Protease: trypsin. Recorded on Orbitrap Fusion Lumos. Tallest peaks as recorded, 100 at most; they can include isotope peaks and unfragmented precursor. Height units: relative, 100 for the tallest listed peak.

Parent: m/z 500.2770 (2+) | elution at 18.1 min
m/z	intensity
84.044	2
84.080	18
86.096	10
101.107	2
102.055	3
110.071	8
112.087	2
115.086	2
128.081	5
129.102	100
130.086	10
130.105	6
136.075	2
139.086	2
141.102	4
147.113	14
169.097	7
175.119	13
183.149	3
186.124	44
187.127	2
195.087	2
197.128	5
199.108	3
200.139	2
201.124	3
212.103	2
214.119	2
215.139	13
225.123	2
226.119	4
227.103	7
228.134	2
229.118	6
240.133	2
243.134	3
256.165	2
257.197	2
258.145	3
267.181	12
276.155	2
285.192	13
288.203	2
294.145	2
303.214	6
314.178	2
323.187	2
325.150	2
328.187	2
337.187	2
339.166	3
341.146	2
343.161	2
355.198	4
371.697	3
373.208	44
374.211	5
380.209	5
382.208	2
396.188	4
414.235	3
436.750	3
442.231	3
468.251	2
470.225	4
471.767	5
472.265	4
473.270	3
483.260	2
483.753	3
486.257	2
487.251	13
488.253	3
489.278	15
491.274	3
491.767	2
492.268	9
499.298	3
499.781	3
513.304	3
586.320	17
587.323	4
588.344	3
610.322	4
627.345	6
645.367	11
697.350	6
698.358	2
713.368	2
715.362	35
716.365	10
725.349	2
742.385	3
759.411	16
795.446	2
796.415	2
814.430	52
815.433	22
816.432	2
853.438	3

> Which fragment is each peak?
m/z 147.11: y1
m/z 276.16: y2
m/z 373.21: y3
m/z 487.25: y4
m/z 586.32: y5
m/z 715.36: y6
m/z 814.43: y7
m/z 471.77: y8(2+)
m/z 186.12: b2
m/z 285.19: b3
m/z 414.24: b4
m/z 513.30: b5
m/z 627.35: b6
m/z 314.18: b6(2+)
m/z 853.44: b8
m/z 129.10: y1-H2O
m/z 130.09: y1-NH3
m/z 258.15: y2-H2O
m/z 355.20: y3-H2O
m/z 470.23: y4-NH3
m/z 697.35: y6-H2O
m/z 796.42: y7-H2O
m/z 169.10: b2-NH3
m/z 267.18: b3-H2O
m/z 199.11: b4-NH3(2+)
m/z 610.32: b6-NH3
m/z 257.20: a3
m/z 491.27: precursor-H2O(2+)
m/z 491.77: precursor-NH3(2+)
m/z 201.12: internal VE-CO
m/z 212.10: internal NP
m/z 214.12: internal VN
m/z 227.10: internal PE
m/z 229.12: internal VE
m/z 325.15: internal EVN-H2O
m/z 328.19: internal VEV
m/z 341.15: internal NPE
m/z 343.16: internal EVN
m/z 442.23: internal VEVN
m/z 84.04: E-H2O immonium
m/z 84.08: K-NH3 immonium
m/z 101.11: K immonium
m/z 102.06: E immonium
m/z 130.11: y1-H2O 13C
m/z 187.13: b2 13C
m/z 374.21: y3 13C
m/z 472.27: y8(2+) 13C
m/z 488.25: y4 13C
m/z 587.32: y5 13C
m/z 698.36: y6-H2O 13C
m/z 716.37: y6 13C
m/z 815.43: y7 13C
m/z 816.43: y7 13C2

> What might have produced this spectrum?
GKVEVNPEK
Reliability: very high
Other candidates: none close
Probable second peptide in the scan: ELNGVGEKR [z=2] - y1 175.12, b2 243.13, y2 303.21, y4 489.28, y5 588.34, y6 645.37, y7 759.41